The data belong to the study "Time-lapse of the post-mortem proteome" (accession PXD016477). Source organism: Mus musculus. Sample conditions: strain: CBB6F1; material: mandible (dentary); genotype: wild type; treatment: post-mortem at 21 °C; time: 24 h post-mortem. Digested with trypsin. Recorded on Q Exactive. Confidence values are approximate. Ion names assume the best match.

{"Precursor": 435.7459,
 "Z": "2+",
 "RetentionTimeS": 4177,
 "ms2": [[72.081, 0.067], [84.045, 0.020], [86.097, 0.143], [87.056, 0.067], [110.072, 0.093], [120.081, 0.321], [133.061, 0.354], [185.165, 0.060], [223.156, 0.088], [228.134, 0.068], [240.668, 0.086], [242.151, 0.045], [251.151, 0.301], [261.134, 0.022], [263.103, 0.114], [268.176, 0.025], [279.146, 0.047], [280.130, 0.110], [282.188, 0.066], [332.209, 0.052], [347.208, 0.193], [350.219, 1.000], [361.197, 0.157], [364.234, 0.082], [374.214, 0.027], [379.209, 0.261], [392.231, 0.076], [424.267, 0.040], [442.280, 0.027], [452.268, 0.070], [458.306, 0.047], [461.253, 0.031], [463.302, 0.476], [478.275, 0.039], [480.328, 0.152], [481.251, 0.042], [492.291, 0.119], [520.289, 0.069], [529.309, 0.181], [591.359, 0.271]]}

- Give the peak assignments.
  * 133.061 = y1 +N
* 280.130 = y2 +F
* 350.219 = b3 +VIH
* 463.302 = b4 +L
* 591.359 = b5 +Q
* 263.103 = y2-NH3
* 332.209 = b3-H2O
* 185.165 = a2
* 223.156 = internal IH-CO
* 242.151 = internal LQ
* 251.151 = internal IH
* 364.234 = internal IHL
* 379.209 = internal HLQ
* 492.291 = internal IHLQ
* 72.081 = imm. V
* 84.045 = imm. Q-NH3
* 86.097 = imm. L/I
* 87.056 = imm. N
* 110.072 = imm. H
* 120.081 = imm. F

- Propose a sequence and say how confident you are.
  VIHLQFN [90%]